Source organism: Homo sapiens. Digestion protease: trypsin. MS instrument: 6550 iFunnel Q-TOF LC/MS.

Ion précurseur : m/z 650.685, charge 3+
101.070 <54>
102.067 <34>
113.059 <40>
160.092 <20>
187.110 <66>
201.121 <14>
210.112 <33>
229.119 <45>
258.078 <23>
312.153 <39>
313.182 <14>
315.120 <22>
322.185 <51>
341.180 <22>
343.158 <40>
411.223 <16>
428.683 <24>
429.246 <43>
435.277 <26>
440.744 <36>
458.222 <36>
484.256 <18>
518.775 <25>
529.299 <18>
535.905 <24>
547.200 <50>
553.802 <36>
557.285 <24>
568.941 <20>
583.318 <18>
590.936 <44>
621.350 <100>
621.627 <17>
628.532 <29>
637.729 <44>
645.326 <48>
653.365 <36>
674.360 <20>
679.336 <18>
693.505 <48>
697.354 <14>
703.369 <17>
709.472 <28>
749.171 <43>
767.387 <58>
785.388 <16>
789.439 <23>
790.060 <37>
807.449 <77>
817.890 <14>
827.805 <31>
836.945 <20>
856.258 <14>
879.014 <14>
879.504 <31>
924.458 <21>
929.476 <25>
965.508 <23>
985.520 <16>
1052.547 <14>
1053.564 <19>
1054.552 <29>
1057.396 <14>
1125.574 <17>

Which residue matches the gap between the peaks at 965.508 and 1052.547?
That is a gap of 87.039, so it matches serine (S) (residue mass 87.032).

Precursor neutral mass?
1949.033 Da, the result of (m/z minus 1.00728) times 3.

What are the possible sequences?
EVTVQDLLSSASVWLFR (99%)

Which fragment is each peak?
101.070	immonium Q
201.121	a2
229.119	b2
312.153	b3-H2O
322.185	y2
343.158	VQD internal
411.223	b4-H2O
435.277	y3
529.299	a5
557.285	b5
583.318	y10++
621.350	y4
767.387	b7-H2O
785.388	b7
789.439	y6-H2O
807.449	y6
965.508	y8
985.520	b9
1052.547	y9
1054.552	b10-H2O
1125.574	b11-H2O

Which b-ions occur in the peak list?
b2, b5, b7 and b9.

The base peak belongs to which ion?
The m/z 621.350 peak is y4, meaning the last 4 residues (WLFR), charge 1+.